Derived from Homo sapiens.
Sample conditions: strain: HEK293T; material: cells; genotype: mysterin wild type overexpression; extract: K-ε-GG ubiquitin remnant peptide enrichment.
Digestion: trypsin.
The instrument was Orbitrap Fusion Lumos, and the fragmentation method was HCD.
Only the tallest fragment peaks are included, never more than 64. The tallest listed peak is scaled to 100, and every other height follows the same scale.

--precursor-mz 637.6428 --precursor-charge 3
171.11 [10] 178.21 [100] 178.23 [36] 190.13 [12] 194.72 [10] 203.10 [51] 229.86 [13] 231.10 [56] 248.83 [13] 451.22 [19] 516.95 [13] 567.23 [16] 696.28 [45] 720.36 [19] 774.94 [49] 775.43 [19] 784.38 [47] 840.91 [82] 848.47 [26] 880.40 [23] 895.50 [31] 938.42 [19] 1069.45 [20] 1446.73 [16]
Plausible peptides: {"TEIEKLQMK[+114.0429]EMTC[+57.0215]R": "very likely, 90%"}
Mods: a diglycine remnant of ubiquitin on K9 and carbamidomethylation on C13; Calculated mass: 1909.9060 Da; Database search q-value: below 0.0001; Neutral mass: 1909.907 Da
Ion assignments: 840.91 is y12++, 231.10 is b2, 203.10 is a2, 784.38 is y11++, 696.28 is y5, 1069.45 is y7, 938.42 is y6, 567.23 is y4